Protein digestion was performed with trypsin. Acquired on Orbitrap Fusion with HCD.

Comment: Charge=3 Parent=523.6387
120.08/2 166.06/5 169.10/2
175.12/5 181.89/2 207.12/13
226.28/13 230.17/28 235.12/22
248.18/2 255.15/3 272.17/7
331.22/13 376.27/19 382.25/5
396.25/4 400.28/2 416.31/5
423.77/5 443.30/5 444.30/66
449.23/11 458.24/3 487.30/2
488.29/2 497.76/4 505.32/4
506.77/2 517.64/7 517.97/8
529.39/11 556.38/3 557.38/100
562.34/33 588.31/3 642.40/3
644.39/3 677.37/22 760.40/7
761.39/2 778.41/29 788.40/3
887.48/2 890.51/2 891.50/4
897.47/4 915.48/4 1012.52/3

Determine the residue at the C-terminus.
Lysine, written K.

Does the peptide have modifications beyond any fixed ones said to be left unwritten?
Yes, modified as follows: a TMT 6/10/11-plex tag on the N-terminus and a TMT 6/10/11-plex tag on K10.

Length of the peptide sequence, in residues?
Residue count: 10.

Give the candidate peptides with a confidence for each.
[TMT6plex]-TLIPHTDGEK[TMT6plex] (confidence 0.99)

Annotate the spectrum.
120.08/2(?) 166.06/5(?) 169.10/2(?)
175.12/5(?) 181.89/2(?) 207.12/13(int(PH-CO))
226.28/13(?) 230.17/28(intact tag) 235.12/22(int(PH))
248.18/2(?) 255.15/3(?) 272.17/7(?)
331.22/13(b1) 376.27/19(y1) 382.25/5(?)
396.25/4(b5++) 400.28/2(?) 416.31/5(a2)
423.77/5(?) 443.30/5(?) 444.30/66(b2)
449.23/11(y6-H2O++) 458.24/3(y6++) 487.30/2(y2-H2O)
488.29/2(y2-NH3) 497.76/4(y7-H2O++) 505.32/4(y2)
506.77/2(y7++) 517.64/7(precursor-H2O+++) 517.97/8(precursor-NH3+++)
529.39/11(a3) 556.38/3(?) 557.38/100(b3)
562.34/33(y3) 588.31/3(b9-H2O++) 642.40/3(?)
644.39/3(?) 677.37/22(y4) 760.40/7(y5-H2O)
761.39/2(y5-NH3) 778.41/29(y5) 788.40/3(?)
887.48/2(?) 890.51/2(?) 891.50/4(?)
897.47/4(y6-H2O) 915.48/4(y6) 1012.52/3(y7)